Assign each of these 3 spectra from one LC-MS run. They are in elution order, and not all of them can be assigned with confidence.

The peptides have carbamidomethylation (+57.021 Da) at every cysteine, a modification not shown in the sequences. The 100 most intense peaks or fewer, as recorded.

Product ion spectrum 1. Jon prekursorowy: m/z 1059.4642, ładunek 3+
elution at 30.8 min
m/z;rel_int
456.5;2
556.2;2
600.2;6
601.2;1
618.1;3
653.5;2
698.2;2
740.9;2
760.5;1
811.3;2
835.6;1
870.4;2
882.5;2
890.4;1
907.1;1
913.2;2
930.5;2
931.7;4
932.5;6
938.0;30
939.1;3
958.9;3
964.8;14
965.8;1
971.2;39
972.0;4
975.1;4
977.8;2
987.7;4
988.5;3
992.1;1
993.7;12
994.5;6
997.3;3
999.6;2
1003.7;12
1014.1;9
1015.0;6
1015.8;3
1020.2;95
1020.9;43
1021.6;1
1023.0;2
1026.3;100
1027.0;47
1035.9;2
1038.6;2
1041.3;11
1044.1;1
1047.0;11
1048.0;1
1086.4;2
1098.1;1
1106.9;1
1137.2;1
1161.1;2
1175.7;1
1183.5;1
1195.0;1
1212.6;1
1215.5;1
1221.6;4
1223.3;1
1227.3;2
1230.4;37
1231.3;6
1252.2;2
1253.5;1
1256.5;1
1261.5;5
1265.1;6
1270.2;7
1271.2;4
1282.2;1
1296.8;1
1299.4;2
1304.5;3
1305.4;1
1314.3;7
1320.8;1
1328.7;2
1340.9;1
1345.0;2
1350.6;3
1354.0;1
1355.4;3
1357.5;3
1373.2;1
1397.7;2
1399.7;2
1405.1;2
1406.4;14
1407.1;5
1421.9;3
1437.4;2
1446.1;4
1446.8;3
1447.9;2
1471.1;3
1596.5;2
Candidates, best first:
1) S(+79.97)PVGKS(+79.97)PPATGSAYGSSQKEESAASGGAAYSK at M+2 (0.30)
2) S(+79.97)PVGKSPPATGSAYGSSQKEES(+79.97)AASGGAAYSK at M+2 (0.20)
3) SPVGKS(+79.97)PPATGSAYGSSQKEES(+79.97)AASGGAAYSK at M+2 (0.10)
4) S(+79.97)PVGKSPPATGSAYGS(+79.97)SQKEESAASGGAAYSK at M+2 (0.10)
Peaks accounted for, assuming the first:
  811.3 y9
  1047.0 y22 2+
  1230.4 y26 2+
  1406.4 y29 2+
  938.0 y29 3+
  971.2 y30 3+
  1261.5 b25 2+
  1471.1 b30 2+
  1328.7 y28-H3PO4 2+
  964.8 y30-H2O 3+
  1041.3 b11-H3PO4
  600.2 b13-H3PO4 2+
  1026.3 precursor-H3PO4 3+

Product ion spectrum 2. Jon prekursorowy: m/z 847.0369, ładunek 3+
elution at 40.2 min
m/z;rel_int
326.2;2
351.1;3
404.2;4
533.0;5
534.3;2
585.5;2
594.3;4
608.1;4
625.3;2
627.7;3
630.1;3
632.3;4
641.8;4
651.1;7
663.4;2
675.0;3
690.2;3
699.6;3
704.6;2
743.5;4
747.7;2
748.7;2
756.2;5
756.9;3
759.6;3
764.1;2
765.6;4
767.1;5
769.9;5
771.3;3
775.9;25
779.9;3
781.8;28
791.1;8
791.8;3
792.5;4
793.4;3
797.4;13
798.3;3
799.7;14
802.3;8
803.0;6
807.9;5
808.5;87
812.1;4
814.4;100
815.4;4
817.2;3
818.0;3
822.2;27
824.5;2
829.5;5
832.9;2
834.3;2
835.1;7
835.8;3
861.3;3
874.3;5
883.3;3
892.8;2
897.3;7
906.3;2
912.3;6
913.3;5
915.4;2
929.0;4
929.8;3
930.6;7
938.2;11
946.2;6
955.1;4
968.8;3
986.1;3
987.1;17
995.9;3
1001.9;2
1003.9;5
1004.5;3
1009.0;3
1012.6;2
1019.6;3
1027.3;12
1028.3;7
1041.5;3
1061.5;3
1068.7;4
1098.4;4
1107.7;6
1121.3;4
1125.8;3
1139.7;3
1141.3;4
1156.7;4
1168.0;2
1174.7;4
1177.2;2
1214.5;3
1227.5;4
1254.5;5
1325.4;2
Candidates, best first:
1) VKATS(+79.97)PKS(+79.97)PSAALNDS(+79.97)LVECPK (0.75)
2) VKAT(+79.97)SPKS(+79.97)PSAALNDS(+79.97)LVECPK (0.15)
Protein match: Centrosomal protein of 55 kDa (Cep55, Q8BT07)
Peaks accounted for, assuming the first:
  404.2 y3
  632.3 y5
  1027.3 y8
  1254.5 y10
  987.1 y17 2+
  792.5 b7
  1214.5 b11
  594.3 b12-H3PO4 2+
  651.1 b13-H3PO4 2+
  1019.6 b19-H3PO4 2+
  781.8 y14-H2O 2+ or y21-H3PO4 3+
  938.2 y17-H3PO4 2+ or y16 2+
  1028.3 y8 isotope

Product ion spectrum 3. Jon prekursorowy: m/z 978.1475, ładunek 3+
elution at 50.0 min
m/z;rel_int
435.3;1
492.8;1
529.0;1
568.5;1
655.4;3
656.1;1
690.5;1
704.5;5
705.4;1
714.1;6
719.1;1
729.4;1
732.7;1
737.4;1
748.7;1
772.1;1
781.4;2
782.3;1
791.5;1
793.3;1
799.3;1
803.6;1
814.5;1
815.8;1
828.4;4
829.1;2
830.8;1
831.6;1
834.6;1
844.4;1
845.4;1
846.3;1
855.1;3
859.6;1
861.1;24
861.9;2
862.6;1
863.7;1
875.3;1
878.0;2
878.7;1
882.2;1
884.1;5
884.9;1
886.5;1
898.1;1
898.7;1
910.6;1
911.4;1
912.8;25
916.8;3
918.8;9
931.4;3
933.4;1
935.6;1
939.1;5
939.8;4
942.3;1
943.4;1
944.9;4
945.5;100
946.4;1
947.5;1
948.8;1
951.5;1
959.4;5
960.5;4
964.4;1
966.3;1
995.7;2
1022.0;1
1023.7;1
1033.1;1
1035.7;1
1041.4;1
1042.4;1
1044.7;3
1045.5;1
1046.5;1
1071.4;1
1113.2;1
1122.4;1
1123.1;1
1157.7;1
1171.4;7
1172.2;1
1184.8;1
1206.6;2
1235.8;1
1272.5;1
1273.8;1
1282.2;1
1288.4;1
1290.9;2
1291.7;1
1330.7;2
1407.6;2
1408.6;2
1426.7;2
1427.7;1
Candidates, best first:
1) ALS(+79.97)PAAPRPSRGPS(+79.97)PGPELAATPASIFR at M+1 (0.70)
2) ALS(+79.97)PAAPRPS(+79.97)RGPSPGPELAATPASIFR at M+1 (0.15)
Protein match: GAS2-like protein 1 (Gas2l1, Q8JZP9)
Peaks accounted for, assuming the first:
  1426.7 y14
  714.1 y14 2+
  1044.7 y20 2+
  1171.4 y22 2+
  1206.6 y23 2+
  1290.9 y25 2+
  861.1 y25 3+
  704.5 b14-H3PO4 2+
  945.5 precursor-H3PO4 3+
  1427.7 y14 isotope

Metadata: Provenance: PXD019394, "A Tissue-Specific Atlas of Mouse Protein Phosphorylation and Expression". In terms of species, the sample is from Mus musculus. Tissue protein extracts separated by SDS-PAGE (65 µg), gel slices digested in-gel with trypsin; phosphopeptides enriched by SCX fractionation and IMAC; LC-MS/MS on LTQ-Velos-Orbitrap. Sample conditions: run type: fraction series; material: testis; extract: phosphopeptides, SCX-IMAC enrichment; fraction: 7. Protein cleavage by trypsin. The peptide ions were fragmented by CID. The fragment scans are low resolution (about ±0.5 m/z).